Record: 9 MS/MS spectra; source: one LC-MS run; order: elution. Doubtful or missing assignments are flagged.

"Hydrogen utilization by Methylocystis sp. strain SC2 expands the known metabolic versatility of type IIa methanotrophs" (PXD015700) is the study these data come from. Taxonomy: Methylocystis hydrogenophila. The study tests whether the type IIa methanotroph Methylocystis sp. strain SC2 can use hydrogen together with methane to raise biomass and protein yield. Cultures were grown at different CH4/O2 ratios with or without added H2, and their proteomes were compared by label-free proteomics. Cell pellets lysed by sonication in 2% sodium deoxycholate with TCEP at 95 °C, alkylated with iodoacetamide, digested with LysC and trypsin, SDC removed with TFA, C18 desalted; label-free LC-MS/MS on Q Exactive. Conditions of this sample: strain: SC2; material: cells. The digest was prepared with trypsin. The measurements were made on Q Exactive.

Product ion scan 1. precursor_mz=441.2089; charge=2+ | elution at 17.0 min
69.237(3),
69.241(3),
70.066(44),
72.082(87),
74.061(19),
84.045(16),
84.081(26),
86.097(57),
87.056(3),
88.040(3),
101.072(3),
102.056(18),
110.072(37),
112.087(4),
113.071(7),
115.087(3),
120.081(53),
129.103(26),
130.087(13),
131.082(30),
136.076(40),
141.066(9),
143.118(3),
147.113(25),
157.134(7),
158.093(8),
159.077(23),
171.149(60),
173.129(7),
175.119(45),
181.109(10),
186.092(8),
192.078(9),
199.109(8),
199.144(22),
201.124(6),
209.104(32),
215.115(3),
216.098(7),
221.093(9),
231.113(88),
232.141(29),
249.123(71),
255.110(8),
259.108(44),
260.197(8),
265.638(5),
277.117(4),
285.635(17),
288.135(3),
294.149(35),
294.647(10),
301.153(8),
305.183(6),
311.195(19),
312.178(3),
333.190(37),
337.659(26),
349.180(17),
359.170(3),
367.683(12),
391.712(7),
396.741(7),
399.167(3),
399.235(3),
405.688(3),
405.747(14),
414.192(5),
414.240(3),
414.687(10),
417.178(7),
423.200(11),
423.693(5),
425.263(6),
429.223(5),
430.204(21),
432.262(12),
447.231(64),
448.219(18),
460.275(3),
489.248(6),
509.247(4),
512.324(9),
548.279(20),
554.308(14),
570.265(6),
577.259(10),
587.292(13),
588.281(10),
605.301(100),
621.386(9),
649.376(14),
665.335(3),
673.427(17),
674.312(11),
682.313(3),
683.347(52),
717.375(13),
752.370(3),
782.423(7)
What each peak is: 74.061 -> imm(T) | 84.045 -> imm(E-H2O) | 87.056 -> imm(N) | 102.056 -> a1 | 112.087 -> imm(R-NH3) | 120.081 -> imm(F) | 158.093 -> y1-NH3 | 175.119 -> y1 | 215.115 -> y2-NH3 | 232.141 -> y2 | 249.123 -> a2 | 259.108 -> b2-H2O | 265.638 -> y5-H2O++ | 277.117 -> b2 | 294.149 -> y6-H2O++ | 333.190 -> y3 | 367.683 -> y7-H2O++ | 417.178 -> b4-H2O | 429.223 -> y4-H2O | 430.204 -> y4-NH3 | 447.231 -> y4 | 548.279 -> y5 | 587.292 -> y6-H2O | 605.301 -> y6 | 752.370 -> y7
Leading candidate: EFGTNTGR (very strong)
Calculated mass: 880.4039 Da
Order not fixed by the main ion series: none

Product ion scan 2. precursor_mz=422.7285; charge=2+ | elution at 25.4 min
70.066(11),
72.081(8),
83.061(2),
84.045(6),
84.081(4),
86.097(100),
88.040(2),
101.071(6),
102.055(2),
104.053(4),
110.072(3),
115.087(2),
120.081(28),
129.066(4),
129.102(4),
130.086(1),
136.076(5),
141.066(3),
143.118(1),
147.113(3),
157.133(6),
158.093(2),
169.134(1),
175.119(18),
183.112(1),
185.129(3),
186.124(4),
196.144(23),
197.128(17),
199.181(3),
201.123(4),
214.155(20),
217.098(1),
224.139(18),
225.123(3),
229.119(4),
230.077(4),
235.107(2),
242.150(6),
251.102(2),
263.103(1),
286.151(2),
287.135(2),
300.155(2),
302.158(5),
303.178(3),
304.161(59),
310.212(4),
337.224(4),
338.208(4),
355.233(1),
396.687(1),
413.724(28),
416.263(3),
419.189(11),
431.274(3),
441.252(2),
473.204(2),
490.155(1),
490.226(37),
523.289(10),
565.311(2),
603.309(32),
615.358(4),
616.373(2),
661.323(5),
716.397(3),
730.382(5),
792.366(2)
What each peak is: 84.045 -> imm(E-H2O) | 86.097 -> imm(L/I) | 88.040 -> imm(D) | 101.071 -> a1 | 102.055 -> imm(E) | 157.133 -> IA-CO internal | 158.093 -> y1-NH3 | 175.119 -> y1 | 185.129 -> IA internal | 214.155 -> a2 | 224.139 -> b2-H2O | 225.123 -> b2-NH3 | 242.150 -> b2 | 286.151 -> y2-H2O | 287.135 -> y2-NH3 | 300.155 -> IAD internal | 302.158 -> y5++ | 304.161 -> y2 | 337.224 -> b3-H2O | 338.208 -> b3-NH3 | 355.233 -> b3 | 413.724 -> parent-H2O++ | 419.189 -> y3 | 490.226 -> y4 | 523.289 -> b5-H2O | 603.309 -> y5 | 716.397 -> y6
Leading candidate: QLIADER (moderate); or QLLADER (very weak)
Leucine and isoleucine cannot be told apart here.

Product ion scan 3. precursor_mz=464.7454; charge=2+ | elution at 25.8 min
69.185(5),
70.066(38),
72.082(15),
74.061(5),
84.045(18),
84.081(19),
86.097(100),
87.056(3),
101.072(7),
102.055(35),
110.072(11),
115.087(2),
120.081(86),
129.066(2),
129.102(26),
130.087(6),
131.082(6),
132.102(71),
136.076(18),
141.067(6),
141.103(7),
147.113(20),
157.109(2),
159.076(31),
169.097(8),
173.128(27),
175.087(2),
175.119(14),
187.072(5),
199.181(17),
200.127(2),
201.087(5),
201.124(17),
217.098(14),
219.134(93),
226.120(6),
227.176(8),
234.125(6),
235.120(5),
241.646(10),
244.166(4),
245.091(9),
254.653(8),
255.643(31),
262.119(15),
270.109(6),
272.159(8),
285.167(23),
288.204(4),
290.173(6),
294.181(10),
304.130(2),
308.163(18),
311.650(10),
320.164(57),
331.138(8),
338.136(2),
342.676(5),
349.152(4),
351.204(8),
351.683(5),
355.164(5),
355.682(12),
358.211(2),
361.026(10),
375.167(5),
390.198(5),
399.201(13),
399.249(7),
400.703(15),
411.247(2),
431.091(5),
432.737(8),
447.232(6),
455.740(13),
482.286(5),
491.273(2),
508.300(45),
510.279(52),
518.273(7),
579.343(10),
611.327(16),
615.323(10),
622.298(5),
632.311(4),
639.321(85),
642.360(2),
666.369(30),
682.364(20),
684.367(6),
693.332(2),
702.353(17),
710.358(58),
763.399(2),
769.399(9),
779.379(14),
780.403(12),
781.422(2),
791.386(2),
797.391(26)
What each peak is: 70.066 -> imm(P) | 84.045 -> imm(E-H2O) | 86.097 -> imm(L/I) | 101.072 -> imm(Q) | 102.055 -> imm(E) | 129.066 -> GA internal | 131.082 -> AS-CO internal | 132.102 -> y1 | 141.067 -> AS-H2O internal | 141.103 -> AP-CO internal | 159.076 -> AS internal | 169.097 -> AP internal | 201.087 -> EA internal | 201.124 -> y2-H2O | 219.134 -> y2 | 226.120 -> PQ internal | 255.643 -> b5++ | 272.159 -> y3-H2O | 285.167 -> b3 | 290.173 -> y3 | 311.650 -> b6-NH3++ | 320.164 -> b6++ | 355.164 -> PQE internal | 355.682 -> b7++ | 390.198 -> b8-H2O++ | 399.201 -> b8++ | 455.740 -> parent-H2O++ | 482.286 -> a5 | 510.279 -> b5 | 611.327 -> a6 | 622.298 -> b6-NH3 | 639.321 -> b6 | 682.364 -> a7 | 693.332 -> b7-NH3 | 710.358 -> b7 | 769.399 -> a8 | 779.379 -> b8-H2O | 797.391 -> b8
Leading candidate: RGAPQEASL (very strong)
Calculated mass: 927.4774 Da
Order not fixed by the main ion series: R1-A3, P4-Q5

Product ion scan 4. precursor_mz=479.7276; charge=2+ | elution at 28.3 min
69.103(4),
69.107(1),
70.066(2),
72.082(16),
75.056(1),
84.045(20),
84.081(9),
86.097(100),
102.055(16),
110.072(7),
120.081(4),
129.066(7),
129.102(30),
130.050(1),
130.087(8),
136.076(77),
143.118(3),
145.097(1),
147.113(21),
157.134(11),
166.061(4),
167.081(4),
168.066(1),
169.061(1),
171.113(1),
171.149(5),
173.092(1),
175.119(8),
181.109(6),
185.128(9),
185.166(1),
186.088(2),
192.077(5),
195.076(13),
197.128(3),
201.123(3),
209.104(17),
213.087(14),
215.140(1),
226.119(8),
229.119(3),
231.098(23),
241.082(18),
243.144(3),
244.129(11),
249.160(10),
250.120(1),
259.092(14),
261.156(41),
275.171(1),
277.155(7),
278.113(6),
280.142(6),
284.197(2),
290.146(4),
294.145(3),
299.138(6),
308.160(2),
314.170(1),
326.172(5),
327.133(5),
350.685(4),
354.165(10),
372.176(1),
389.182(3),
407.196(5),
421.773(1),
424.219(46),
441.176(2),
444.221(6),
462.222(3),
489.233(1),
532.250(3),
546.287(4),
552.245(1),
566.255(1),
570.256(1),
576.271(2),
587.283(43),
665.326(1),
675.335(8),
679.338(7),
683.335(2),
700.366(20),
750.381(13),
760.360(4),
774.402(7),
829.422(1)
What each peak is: 84.045 -> imm(E-H2O) | 84.081 -> imm(K-NH3) | 86.097 -> imm(L/I) | 102.055 -> a1 | 129.102 -> y1-H2O | 130.087 -> y1-NH3 | 136.076 -> imm(Y) | 147.113 -> y1 | 231.098 -> a2 | 241.082 -> b2-H2O | 243.144 -> y2-H2O | 244.129 -> y2-NH3 | 249.160 -> LY-CO internal | 250.120 -> YN-CO internal | 259.092 -> b2 | 261.156 -> y2 | 277.155 -> LY internal | 278.113 -> YN internal | 294.145 -> y4++ | 299.138 -> YY-CO internal | 327.133 -> YY internal | 350.685 -> y5++ | 354.165 -> b3-H2O | 372.176 -> b3 | 407.196 -> y3-NH3 | 424.219 -> y3 | 441.176 -> YYN internal | 570.256 -> y4-NH3 | 587.283 -> y4 | 683.335 -> y5-NH3 | 700.366 -> y5
Leading candidate: EELYYNK (very strong)
Calculated mass: 957.4444 Da
Order not fixed by the main ion series: none

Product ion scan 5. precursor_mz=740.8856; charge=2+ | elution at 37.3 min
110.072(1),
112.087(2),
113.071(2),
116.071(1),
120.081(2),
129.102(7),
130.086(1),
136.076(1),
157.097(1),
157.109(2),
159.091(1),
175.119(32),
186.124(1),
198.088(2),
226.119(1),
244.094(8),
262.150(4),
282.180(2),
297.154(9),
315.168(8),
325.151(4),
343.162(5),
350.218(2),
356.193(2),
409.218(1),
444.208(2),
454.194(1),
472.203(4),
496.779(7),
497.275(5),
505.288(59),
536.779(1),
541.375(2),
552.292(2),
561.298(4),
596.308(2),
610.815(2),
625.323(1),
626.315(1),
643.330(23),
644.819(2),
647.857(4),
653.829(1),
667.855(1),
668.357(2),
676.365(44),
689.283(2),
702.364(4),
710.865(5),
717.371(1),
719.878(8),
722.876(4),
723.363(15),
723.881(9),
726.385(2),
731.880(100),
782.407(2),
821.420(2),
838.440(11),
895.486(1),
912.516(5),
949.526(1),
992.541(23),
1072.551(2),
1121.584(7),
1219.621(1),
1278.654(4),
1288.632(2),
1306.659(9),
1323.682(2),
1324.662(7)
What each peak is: 110.072 -> imm(H) | 112.087 -> imm(R-NH3) | 120.081 -> imm(F) | 129.102 -> GV-CO internal | 157.097 -> GV internal | 157.109 -> y1-H2O | 175.119 -> y1 | 244.094 -> b3 | 262.150 -> y2 | 315.168 -> a4 | 325.151 -> b4-H2O | 343.162 -> b4 | 409.218 -> y3 | 444.208 -> a5 | 454.194 -> b5-H2O | 472.203 -> b5 | 496.779 -> y8-NH3++ | 505.288 -> y8++ | 536.779 -> b10++ | 561.298 -> y9-NH3++ | 625.323 -> y5-H2O | 643.330 -> y5 | 644.819 -> b12-H2O++ | 647.857 -> y11++ | 653.829 -> b12++ | 667.855 -> y12-NH3++ | 668.357 -> y12-NH3++ 13C | 676.365 -> y12++ | 731.880 -> parent-H2O++ | 782.407 -> y6-NH3 | 821.420 -> b8-NH3 | 838.440 -> b8 | 895.486 -> y7-NH3 | 912.516 -> y7 | 992.541 -> y8-NH3 | 1072.551 -> b10 | 1121.584 -> y9-NH3 | 1219.621 -> b11 | 1278.654 -> a12 | 1288.632 -> b12-H2O | 1306.659 -> b12
Leading candidate: EGGVEPLRPHFSR (very strong)
Calculated mass: 1479.7583 Da
Order not fixed by the main ion series: L7-R8, P9-H10

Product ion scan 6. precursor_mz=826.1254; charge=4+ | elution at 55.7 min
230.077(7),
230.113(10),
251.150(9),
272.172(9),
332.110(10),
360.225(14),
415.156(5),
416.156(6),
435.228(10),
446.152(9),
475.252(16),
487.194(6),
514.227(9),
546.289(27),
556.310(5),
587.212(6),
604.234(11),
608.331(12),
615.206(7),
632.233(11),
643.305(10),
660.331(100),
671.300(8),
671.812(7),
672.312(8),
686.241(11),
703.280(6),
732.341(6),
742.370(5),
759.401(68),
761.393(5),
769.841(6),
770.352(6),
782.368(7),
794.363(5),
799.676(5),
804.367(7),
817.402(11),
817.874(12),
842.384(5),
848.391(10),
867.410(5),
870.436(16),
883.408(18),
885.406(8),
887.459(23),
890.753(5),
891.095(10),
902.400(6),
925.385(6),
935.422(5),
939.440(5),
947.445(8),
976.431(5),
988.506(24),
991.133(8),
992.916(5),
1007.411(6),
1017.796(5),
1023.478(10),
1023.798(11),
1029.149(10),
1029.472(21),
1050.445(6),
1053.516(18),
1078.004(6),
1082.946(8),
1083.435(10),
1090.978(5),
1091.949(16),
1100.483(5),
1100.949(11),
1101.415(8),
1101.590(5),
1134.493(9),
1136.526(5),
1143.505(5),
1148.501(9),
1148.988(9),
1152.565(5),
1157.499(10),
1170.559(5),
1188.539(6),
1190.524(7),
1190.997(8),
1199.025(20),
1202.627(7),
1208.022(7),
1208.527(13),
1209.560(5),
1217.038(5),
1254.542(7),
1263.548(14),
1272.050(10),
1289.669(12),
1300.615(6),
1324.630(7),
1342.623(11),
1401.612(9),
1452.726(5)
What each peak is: 230.077 -> DN internal | 230.113 -> TQ internal | 332.110 -> b3 | 360.225 -> y3 | 415.156 -> NADN internal | 416.156 -> DNW internal | 435.228 -> y8-H2O++ | 446.152 -> b4 | 475.252 -> y4 | 487.194 -> DNWA internal | 546.289 -> y5 | 604.234 -> a5 | 615.206 -> b5-NH3 | 632.233 -> b5 | 643.305 -> y6-NH3 | 660.331 -> y6 | 686.241 -> b6-NH3 | 742.370 -> y7-NH3 | 759.401 -> y7 | 804.367 -> y28++++ | 870.436 -> y8-NH3 | 887.459 -> y8 | 890.753 -> y24+++ | 891.095 -> y24+++ 13C | 925.385 -> b16++ | 988.506 -> y9 | 1029.149 -> y27+++ | 1078.004 -> y19++ | 1091.949 -> b19-H2O++ | 1100.949 -> b19++ | 1101.590 -> y10 | 1148.501 -> b20-H2O++ | 1148.988 -> b20-NH3++ | 1157.499 -> b20++ | 1170.559 -> y21++ | 1199.025 -> b21-H2O++ | 1202.627 -> y11 | 1208.022 -> b21++ | 1208.527 -> b21++ 13C | 1263.548 -> b22-NH3++ | 1272.050 -> b22++ | 1289.669 -> y12 | 1452.726 -> y13
Leading candidate: SEDNWAMQGKNYSSNHYSTLTQVNADNVK (very strong)
Calculated mass: 3300.4742 Da
Order not fixed by the main ion series: A6-Q8, G9-K10, N11-H16, N27-K29

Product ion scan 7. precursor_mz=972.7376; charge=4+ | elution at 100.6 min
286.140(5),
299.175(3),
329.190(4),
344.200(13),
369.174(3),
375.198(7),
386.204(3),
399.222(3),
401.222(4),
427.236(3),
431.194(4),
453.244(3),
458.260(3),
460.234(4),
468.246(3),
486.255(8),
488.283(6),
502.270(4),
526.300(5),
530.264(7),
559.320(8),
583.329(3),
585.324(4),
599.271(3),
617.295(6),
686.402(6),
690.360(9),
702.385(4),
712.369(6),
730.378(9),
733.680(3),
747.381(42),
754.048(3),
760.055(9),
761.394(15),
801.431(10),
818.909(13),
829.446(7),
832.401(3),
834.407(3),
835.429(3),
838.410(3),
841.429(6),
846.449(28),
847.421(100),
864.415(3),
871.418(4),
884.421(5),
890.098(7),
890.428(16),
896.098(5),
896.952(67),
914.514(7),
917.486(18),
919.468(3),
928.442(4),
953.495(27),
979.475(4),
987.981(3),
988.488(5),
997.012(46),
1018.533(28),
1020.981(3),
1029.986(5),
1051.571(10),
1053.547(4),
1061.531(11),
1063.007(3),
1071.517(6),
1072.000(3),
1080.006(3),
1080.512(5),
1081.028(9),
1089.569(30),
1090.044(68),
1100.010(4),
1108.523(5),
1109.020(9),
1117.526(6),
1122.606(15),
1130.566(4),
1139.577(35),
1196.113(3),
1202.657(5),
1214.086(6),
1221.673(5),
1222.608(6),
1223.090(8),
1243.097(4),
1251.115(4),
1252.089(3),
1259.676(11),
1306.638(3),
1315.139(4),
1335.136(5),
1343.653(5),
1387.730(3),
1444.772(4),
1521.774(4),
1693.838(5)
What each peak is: 286.140 -> SPT internal | 299.175 -> b3 | 369.174 -> b4-NH3 | 375.198 -> y3 | 386.204 -> b4 | 453.244 -> PLGQG internal | 488.283 -> y4 | 559.320 -> y5 | 690.360 -> y6 | 712.369 -> b8 | 747.381 -> y7 | 832.401 -> b9-NH3 | 834.407 -> b26+++ | 846.449 -> y8 | 864.415 -> b18-NH3++ | 896.098 -> b28+++ | 917.486 -> y9 | 928.442 -> b19-H2O++ | 987.981 -> b20++ | 988.488 -> b20++ 13C | 1018.533 -> y10 | 1029.986 -> b21-NH3++ | 1080.006 -> b22-H2O++ | 1080.512 -> b22-NH3++ | 1089.569 -> y11 | 1108.523 -> b23-H2O++ | 1109.020 -> b23-NH3++ | 1117.526 -> b23++ | 1202.657 -> y12 | 1214.086 -> b25-NH3++ | 1222.608 -> b25++ | 1251.115 -> b26++ | 1259.676 -> y13 | 1306.638 -> b27-NH3++ | 1315.139 -> b27++ | 1335.136 -> b28-NH3++ | 1343.653 -> b28++ | 1387.730 -> y14 | 1444.772 -> y15
Leading candidate: QLGSPTAGHPEYGHAAGIETTTGPLGQGLATAVGMAIAER (strong)
Calculated mass: 3886.9272 Da
Order not fixed by the main ion series: Q1-G3, P5-G8, H9-T20, T21-G23, P24-L25, A38-R40

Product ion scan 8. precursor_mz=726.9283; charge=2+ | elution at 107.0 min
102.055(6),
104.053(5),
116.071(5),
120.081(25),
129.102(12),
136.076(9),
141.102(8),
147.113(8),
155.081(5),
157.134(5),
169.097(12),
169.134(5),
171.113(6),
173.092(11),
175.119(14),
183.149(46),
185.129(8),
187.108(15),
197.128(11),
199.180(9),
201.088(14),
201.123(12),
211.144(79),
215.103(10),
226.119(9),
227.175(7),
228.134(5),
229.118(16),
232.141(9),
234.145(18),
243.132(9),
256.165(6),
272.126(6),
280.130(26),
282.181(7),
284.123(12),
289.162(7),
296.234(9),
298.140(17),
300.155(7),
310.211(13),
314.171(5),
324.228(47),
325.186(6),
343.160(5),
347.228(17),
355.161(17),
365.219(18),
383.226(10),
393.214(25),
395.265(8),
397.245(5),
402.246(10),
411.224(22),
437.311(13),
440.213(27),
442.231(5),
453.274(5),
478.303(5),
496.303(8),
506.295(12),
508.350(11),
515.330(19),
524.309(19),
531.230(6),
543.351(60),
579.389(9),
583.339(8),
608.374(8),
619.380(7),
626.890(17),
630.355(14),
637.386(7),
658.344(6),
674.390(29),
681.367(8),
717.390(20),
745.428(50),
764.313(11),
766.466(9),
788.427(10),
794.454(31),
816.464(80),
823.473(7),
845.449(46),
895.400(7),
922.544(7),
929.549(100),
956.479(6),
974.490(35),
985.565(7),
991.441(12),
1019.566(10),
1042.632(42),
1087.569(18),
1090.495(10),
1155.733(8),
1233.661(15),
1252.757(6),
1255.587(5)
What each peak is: 102.055 -> a1 | 104.053 -> imm(M) | 129.102 -> y1-H2O | 147.113 -> y1 | 173.092 -> a2 | 201.088 -> b2 | 234.145 -> y2 | 256.165 -> LAA internal | 280.130 -> b3-H2O | 282.181 -> APL internal | 298.140 -> b3 | 310.211 -> PVL internal | 324.228 -> PLI internal | 347.228 -> y3 | 383.226 -> a4 | 393.214 -> b4-H2O | 395.265 -> APLI internal | 397.245 -> PVLS internal | 411.224 -> b4 | 437.311 -> PLIL internal | 506.295 -> b5-H2O | 508.350 -> PLILA internal | 524.309 -> b5 | 543.351 -> y5 | 579.389 -> PLILAA internal | 619.380 -> b6-H2O | 626.890 -> y12++ | 637.386 -> b6 | 674.390 -> y6 | 745.428 -> y7 | 816.464 -> y8 | 929.549 -> y9 | 1042.632 -> y10
Leading candidate: EAPLILAAMPVLSK (very strong)
Calculated mass: 1451.8422 Da
Order not fixed by the main ion series: E1-A2, P10-V11

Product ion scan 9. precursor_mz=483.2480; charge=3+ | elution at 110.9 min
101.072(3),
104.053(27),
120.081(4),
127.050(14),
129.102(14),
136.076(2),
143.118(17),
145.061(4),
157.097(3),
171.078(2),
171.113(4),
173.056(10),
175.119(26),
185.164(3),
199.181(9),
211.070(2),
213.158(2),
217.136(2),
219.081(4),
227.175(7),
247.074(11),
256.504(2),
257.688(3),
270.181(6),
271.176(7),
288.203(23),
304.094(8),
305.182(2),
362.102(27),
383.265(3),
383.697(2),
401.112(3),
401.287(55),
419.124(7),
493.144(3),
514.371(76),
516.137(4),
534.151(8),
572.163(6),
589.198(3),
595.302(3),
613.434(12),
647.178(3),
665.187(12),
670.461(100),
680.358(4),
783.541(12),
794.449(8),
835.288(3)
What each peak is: 104.053 -> imm(M) | 129.102 -> GV-CO internal | 143.118 -> IG-CO internal | 145.061 -> a2 | 157.097 -> GV internal | 171.113 -> IG internal | 173.056 -> b2 | 175.119 -> y1 | 185.164 -> VL-CO internal | 199.181 -> LL-CO internal | 213.158 -> VL internal | 219.081 -> DM-CO internal | 227.175 -> LL internal | 247.074 -> DM internal | 257.688 -> y4++ | 270.181 -> IGV internal | 271.176 -> y2-NH3 | 288.203 -> y2 | 304.094 -> b3 | 362.102 -> DMD internal | 383.265 -> IGVL internal | 401.112 -> b4-H2O | 401.287 -> y3 | 419.124 -> b4 | 493.144 -> MDDM internal | 514.371 -> y4 | 516.137 -> b5-H2O | 534.151 -> b5 | 613.434 -> y5 | 647.178 -> b6-H2O | 665.187 -> b6 | 670.461 -> y6 | 783.541 -> y7 | 835.288 -> b8
Leading candidate: GDMDDMIGVLLIR (very strong)
Calculated mass: 1446.7211 Da
Order not fixed by the main ion series: G1-D2